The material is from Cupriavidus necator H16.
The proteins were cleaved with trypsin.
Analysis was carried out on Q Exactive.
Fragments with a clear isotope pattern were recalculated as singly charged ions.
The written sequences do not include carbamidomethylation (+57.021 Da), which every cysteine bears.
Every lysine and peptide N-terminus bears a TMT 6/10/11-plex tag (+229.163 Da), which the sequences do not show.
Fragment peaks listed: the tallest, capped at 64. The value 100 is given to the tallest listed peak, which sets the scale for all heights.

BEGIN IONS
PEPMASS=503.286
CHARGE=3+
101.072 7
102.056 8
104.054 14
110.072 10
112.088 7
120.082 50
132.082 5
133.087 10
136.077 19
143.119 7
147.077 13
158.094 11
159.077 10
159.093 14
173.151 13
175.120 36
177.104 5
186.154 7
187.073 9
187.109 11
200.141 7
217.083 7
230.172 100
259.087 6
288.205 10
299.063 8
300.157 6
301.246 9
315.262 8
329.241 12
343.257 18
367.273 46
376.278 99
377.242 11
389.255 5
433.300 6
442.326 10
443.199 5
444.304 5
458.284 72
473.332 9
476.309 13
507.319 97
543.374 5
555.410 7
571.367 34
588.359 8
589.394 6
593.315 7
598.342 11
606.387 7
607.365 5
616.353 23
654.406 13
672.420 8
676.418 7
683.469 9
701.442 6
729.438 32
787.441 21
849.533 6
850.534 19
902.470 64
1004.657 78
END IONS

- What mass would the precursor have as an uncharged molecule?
  First m/z − 1.00728, then × 3: 1506.836 Da.

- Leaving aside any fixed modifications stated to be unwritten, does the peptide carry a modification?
  Negative.

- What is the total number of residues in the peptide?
  It has 9 residues.

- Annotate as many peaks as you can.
  376.278 [y1 +K], 507.319 [y2 +M], 606.387 [y3 +V], 343.257 [b1 +I], 458.284 [b2 +D], 571.367 [b3 +I], 672.420 [b4 +T], 787.441 [b5 +D], 902.470 [b6 +D], 654.406 [b4-H2O], 315.262 [a1], 543.374 [a3], 104.054 [M immonium], 230.172 [tag ion]

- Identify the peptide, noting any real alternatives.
  IDITDDVMK
Probability: 99%
Competing matches: none

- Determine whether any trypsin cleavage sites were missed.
  No, none.

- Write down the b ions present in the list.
  b1, b2, b3, b4, b5 and b6.